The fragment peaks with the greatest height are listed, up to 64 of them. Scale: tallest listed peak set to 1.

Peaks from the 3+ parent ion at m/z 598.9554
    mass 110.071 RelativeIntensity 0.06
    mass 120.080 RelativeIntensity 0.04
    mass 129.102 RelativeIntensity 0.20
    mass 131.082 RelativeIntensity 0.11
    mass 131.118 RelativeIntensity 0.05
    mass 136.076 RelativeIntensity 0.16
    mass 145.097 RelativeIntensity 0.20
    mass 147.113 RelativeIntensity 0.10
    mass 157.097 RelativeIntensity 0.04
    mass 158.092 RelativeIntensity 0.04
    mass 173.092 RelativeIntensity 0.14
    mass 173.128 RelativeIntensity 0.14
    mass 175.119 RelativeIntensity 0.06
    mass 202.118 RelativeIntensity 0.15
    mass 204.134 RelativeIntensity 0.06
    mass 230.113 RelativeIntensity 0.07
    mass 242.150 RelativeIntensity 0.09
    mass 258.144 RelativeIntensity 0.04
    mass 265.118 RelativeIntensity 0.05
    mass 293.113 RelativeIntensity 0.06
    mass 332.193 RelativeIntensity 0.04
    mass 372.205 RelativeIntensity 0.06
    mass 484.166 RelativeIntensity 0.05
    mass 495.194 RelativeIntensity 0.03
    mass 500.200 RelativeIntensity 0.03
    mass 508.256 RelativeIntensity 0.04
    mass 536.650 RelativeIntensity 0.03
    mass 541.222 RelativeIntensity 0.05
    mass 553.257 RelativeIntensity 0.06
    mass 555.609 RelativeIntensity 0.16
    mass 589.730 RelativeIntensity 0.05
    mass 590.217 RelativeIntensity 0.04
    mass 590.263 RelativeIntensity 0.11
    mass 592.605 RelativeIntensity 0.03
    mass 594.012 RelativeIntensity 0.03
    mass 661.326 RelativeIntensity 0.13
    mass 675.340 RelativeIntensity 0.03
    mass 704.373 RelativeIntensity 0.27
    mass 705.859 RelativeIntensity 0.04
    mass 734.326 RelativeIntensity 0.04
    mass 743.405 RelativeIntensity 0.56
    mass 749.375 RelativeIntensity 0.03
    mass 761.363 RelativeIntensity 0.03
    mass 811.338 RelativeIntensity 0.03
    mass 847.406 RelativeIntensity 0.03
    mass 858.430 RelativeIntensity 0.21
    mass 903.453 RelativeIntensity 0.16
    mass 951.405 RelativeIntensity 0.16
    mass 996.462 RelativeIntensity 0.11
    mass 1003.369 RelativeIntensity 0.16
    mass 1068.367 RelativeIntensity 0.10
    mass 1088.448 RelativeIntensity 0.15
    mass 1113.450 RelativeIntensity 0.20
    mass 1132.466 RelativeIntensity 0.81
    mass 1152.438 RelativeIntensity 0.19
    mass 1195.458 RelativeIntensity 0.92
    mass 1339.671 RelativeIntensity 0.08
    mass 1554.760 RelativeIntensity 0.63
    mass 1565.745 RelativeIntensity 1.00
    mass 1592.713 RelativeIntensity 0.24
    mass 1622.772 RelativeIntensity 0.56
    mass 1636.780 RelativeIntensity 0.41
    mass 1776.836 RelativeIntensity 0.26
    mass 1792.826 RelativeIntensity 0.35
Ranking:
1. TATDEAYK[Carbamidomethyl]DPSNLQGK, 0.50
2. TATD[Carbamidomethyl]EAYKDPSNLQGK, 0.35
Same sequence; the site is what is uncertain.
Species: Homo sapiens
Fragment assignments, taking the likeliest candidate:
    mass 110.071 RelativeIntensity 0.06 label unassigned
    mass 120.080 RelativeIntensity 0.04 label unassigned
    mass 129.102 RelativeIntensity 0.20 label y1-H2O
    mass 131.082 RelativeIntensity 0.11 label unassigned
    mass 131.118 RelativeIntensity 0.05 label unassigned
    mass 136.076 RelativeIntensity 0.16 label immonium Y
    mass 145.097 RelativeIntensity 0.20 label a2
    mass 147.113 RelativeIntensity 0.10 label y1
    mass 157.097 RelativeIntensity 0.04 label unassigned
    mass 158.092 RelativeIntensity 0.04 label unassigned
    mass 173.092 RelativeIntensity 0.14 label b2
    mass 173.128 RelativeIntensity 0.14 label unassigned
    mass 175.119 RelativeIntensity 0.06 label unassigned
    mass 202.118 RelativeIntensity 0.15 label unassigned
    mass 204.134 RelativeIntensity 0.06 label y2
    mass 230.113 RelativeIntensity 0.07 label unassigned
    mass 242.150 RelativeIntensity 0.09 label unassigned
    mass 258.144 RelativeIntensity 0.04 label unassigned
    mass 265.118 RelativeIntensity 0.05 label unassigned
    mass 293.113 RelativeIntensity 0.06 label unassigned
    mass 332.193 RelativeIntensity 0.04 label y3
    mass 372.205 RelativeIntensity 0.06 label y7 2+
    mass 484.166 RelativeIntensity 0.05 label unassigned
    mass 495.194 RelativeIntensity 0.03 label unassigned
    mass 500.200 RelativeIntensity 0.03 label b5-H2O
    mass 508.256 RelativeIntensity 0.04 label unassigned
    mass 536.650 RelativeIntensity 0.03 label unassigned
    mass 541.222 RelativeIntensity 0.05 label unassigned
    mass 553.257 RelativeIntensity 0.06 label unassigned
    mass 555.609 RelativeIntensity 0.16 label unassigned
    mass 589.730 RelativeIntensity 0.05 label unassigned
    mass 590.217 RelativeIntensity 0.04 label unassigned
    mass 590.263 RelativeIntensity 0.11 label unassigned
    mass 592.605 RelativeIntensity 0.03 label unassigned
    mass 594.012 RelativeIntensity 0.03 label unassigned
    mass 661.326 RelativeIntensity 0.13 label unassigned
    mass 675.340 RelativeIntensity 0.03 label unassigned
    mass 704.373 RelativeIntensity 0.27 label unassigned
    mass 705.859 RelativeIntensity 0.04 label unassigned
    mass 734.326 RelativeIntensity 0.04 label unassigned
    mass 743.405 RelativeIntensity 0.56 label y7
    mass 749.375 RelativeIntensity 0.03 label unassigned
    mass 761.363 RelativeIntensity 0.03 label y13 2+
    mass 811.338 RelativeIntensity 0.03 label unassigned
    mass 847.406 RelativeIntensity 0.03 label y15 2+
    mass 858.430 RelativeIntensity 0.21 label y8
    mass 903.453 RelativeIntensity 0.16 label unassigned
    mass 951.405 RelativeIntensity 0.16 label unassigned
    mass 996.462 RelativeIntensity 0.11 label unassigned
    mass 1003.369 RelativeIntensity 0.16 label unassigned
    mass 1068.367 RelativeIntensity 0.10 label unassigned
    mass 1088.448 RelativeIntensity 0.15 label unassigned
    mass 1113.450 RelativeIntensity 0.20 label unassigned
    mass 1132.466 RelativeIntensity 0.81 label unassigned
    mass 1152.438 RelativeIntensity 0.19 label unassigned
    mass 1195.458 RelativeIntensity 0.92 label unassigned
    mass 1339.671 RelativeIntensity 0.08 label unassigned
    mass 1554.760 RelativeIntensity 0.63 label unassigned
    mass 1565.745 RelativeIntensity 1.00 label unassigned
    mass 1592.713 RelativeIntensity 0.24 label unassigned
    mass 1622.772 RelativeIntensity 0.56 label y14
    mass 1636.780 RelativeIntensity 0.41 label unassigned
    mass 1776.836 RelativeIntensity 0.26 label unassigned
    mass 1792.826 RelativeIntensity 0.35 label unassigned

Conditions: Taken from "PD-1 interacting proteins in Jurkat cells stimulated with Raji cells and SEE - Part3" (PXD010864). Sample: Homo sapiens. Sample details: strain: Jurkat T cells with Raji B cells; material: cell lysate; extract: Strep-Tactin affinity purification of PD-1 complexes. Digestion of the proteins employed trypsin. For these measurements the instrument was Orbitrap Fusion Lumos. Where isotope peaks gave a fragment's charge, it was converted to its singly charged m/z.